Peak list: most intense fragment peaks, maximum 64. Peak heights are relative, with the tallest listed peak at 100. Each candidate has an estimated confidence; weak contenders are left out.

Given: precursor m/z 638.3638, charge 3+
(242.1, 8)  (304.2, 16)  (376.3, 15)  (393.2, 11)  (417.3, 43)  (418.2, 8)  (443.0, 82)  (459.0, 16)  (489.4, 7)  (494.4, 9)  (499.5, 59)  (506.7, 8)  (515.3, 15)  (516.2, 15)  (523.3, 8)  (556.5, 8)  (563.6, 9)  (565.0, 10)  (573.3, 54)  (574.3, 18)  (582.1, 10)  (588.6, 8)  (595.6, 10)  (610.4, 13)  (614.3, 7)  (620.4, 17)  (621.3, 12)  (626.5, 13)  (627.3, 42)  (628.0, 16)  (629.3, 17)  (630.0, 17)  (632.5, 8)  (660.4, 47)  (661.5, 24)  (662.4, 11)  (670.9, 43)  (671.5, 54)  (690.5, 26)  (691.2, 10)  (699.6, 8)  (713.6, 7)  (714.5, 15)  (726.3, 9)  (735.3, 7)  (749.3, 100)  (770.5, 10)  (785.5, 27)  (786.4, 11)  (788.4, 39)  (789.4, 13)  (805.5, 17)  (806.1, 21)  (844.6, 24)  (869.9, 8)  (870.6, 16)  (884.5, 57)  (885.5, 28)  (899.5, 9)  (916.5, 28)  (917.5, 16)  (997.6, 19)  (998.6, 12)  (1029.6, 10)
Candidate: [TMT6plex]-NLWAAVLQQSGVLER
Probability: 99%
PTMs: a TMT 6/10/11-plex tag on the N-terminus | Precursor error: -2.0 ppm | Matched intensity: 71% | Bonds covered: 10 of 14 | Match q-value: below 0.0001 | Protein match: Peroxisomal acyl-coenzyme A oxidase 3 (Acox3, Q63448) | Neutral mass: 1912.070 Da | Residues the ladder does not order: N1-A4, E14-R15
Annotated peaks:
ion	m/z
y2	304.2
y3	417.3
y3 iso1	418.2
b6²⁺	443.0
y8²⁺	459.0
b7²⁺	499.5
y9²⁺	515.3
y4	516.2
b8²⁺	563.6
y10²⁺	565.0
y5	573.3
y5 iso1	574.3
b9²⁺	627.3
precursor-H2O³⁺	632.5
y6	660.4
y6 iso1	661.5
b10²⁺	670.9
b11-H2O²⁺	690.5
b11²⁺	699.6
b4	714.5
b12²⁺	749.3
y7-H2O	770.5
b5 or y14²⁺	785.5
y7	788.4
y7 iso1	789.4
b13²⁺	805.5
b6	884.5
b6 iso1	885.5
y8-NH3	899.5
y8	916.5
y8 iso1	917.5
b7	997.6
b7 iso1	998.6
y9	1029.6

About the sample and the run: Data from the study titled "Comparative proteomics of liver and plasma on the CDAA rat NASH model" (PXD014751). Taxon: Rattus norvegicus. Experimental condition: strain: Han Wistar (RjHan:WI); time: 12 weeks on diet; diet: CDAA and CSAA animals mixed in one TMT plex. Protease used: trypsin. Instrument used: Orbitrap Fusion Lumos. Fragmentation used: CID. Expect fragment mass errors of up to 0.5 m/z.